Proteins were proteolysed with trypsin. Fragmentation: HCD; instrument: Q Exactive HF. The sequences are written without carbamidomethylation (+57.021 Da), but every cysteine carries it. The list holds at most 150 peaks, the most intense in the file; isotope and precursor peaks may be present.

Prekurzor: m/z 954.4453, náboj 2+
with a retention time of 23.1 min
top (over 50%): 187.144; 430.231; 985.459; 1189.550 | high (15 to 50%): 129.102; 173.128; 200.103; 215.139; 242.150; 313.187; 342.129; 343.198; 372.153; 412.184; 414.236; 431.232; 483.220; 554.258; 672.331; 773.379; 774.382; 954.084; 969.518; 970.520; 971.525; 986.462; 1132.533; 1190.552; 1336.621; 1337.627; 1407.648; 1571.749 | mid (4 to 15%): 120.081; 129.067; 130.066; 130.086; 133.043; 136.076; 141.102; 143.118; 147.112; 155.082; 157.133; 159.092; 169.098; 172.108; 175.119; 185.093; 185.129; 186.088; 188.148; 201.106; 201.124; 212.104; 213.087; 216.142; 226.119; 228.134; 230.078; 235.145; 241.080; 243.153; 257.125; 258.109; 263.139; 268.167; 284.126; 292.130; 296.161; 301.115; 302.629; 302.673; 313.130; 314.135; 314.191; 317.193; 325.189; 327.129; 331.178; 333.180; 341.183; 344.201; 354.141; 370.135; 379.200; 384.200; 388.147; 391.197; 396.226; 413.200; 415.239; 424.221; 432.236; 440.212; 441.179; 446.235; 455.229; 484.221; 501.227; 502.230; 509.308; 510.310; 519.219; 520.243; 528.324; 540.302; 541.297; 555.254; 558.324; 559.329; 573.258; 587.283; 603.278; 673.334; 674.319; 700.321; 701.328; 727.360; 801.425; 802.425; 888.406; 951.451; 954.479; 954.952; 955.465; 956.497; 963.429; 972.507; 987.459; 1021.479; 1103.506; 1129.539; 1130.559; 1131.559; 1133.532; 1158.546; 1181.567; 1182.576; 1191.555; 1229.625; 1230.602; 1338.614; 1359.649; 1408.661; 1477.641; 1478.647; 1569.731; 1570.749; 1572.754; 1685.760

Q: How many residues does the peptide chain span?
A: Peptide length = 19 residues.

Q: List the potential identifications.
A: {"SIDGGAAFGFPDTPEEAAR": 0.99}

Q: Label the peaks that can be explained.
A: F immonium 120.081 | a2 173.128 | y1 175.119 | internal GGA 186.088 | internal GAA 200.103 | internal GAA M+1 201.106 | b2 201.124 | internal DGG 230.078 | internal GGAA 257.125 | internal DGGA 301.115 | internal PDT 314.135 | y3 317.193 | b5-H2O 412.184 | y4 446.235 | b6-H2O 483.220 | b6-H2O M+1 484.221 | b6 501.227 | b7-H2O 554.258 | y6 672.331 | y6 M+1 673.334 | b8-H2O 701.328 | y7 773.379 | y7 M+1 774.382 | y8 888.406 | y9 985.459 | y9 M+1 986.462 | y9 M+2 987.459 | y10 1132.533 | y10 M+1 1133.532 | y11 1189.550 | y11 M+1 1190.552 | y11 M+2 1191.555 | y12 1336.621 | y12 M+1 1337.627 | y13 1407.648 | y13 M+1 1408.661
Apparently also in the isolation window: TLQALQYVQENPDEVCPAGWKPGEK/3 at m/z 953.14, with y1 147.112 | b2 215.139 | b3 343.198 | b4 414.236 | y4 430.231 | y5 558.324 | y7 801.425 | y9 969.518 | y10 1129.539 | y14 1569.731